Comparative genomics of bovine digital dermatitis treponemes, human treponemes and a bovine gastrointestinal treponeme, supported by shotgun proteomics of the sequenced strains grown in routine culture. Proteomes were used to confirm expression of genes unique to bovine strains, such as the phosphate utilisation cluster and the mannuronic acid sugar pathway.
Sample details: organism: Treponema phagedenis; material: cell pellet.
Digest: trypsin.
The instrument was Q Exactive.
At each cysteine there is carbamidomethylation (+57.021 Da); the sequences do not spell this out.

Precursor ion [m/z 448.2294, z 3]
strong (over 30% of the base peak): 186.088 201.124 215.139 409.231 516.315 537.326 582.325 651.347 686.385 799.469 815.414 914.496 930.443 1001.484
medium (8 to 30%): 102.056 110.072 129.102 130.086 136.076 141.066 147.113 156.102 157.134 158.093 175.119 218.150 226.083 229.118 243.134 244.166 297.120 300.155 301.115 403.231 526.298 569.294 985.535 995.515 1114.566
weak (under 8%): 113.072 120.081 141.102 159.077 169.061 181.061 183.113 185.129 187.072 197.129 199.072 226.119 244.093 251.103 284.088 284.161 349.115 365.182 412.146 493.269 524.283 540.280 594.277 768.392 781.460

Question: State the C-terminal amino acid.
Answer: That is arginine (R).

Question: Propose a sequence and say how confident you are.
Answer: DIIADYDKPHR
Match confidence: 99%

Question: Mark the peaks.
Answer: 110.072 is H immonium | 136.076 is Y immonium | 158.093 is y1-NH3 | 175.119 is y1 | 201.124 is a2 | 229.118 is b2 | 300.155 is int IAD | 409.231 is y3 | 537.326 is y4 | 815.414 is y6 | 930.443 is y7 | 1001.484 is y8 | 1114.566 is y9

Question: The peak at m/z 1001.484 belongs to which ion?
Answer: Identity of m/z 1001.484: y8 - the last 8 residues (ADYDKPHR), charge 1+.

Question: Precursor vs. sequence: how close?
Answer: Compared with the calculated m/z (448.2298), the error amounts to -1.0 ppm.

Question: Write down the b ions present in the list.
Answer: b2.

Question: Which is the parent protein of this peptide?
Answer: Uncharacterized protein (FUT82_11700, A0A0B7GUJ0, Treponema phagedenis), residues 458 to 468.